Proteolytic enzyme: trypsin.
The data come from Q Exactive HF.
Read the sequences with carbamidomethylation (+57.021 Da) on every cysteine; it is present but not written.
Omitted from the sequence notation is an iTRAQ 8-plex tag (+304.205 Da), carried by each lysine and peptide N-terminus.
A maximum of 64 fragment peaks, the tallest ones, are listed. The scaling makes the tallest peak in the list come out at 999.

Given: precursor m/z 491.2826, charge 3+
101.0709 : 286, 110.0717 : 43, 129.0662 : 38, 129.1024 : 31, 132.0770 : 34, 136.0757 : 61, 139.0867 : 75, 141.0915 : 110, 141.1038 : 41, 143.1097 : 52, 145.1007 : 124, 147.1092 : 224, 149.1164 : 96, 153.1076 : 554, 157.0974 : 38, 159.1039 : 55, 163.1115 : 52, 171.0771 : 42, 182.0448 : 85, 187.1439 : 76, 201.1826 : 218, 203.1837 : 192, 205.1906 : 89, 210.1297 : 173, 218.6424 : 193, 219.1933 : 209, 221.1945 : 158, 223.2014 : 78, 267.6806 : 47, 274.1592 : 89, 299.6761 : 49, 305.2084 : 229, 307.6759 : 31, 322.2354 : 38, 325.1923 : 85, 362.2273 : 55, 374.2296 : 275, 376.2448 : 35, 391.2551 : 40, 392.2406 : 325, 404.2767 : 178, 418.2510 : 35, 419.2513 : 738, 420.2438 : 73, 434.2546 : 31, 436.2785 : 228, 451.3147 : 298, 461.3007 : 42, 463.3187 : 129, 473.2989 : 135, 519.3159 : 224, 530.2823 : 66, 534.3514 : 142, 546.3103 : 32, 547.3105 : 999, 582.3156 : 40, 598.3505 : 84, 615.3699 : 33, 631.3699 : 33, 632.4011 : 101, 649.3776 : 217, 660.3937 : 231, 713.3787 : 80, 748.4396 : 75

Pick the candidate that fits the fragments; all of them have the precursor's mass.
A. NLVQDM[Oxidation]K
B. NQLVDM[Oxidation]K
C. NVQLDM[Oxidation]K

It is B, NQLVDM[Oxidation]K.

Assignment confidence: confident
Annotation: 101.0709 (Imm-Q), 267.6806 (y2-CH4SO++), 299.6761 (y2++), 305.2084 (cleaved tag), 391.2551 (a1), 419.2513 (b1), 451.3147 (y1), 519.3159 (a2), 530.2823 (b2-NH3), 534.3514 (y2-CH4SO), 547.3105 (b2), 598.3505 (y2), 632.4011 (a3), 649.3776 (y3-CH4SO), 660.3937 (b3), 713.3787 (y3)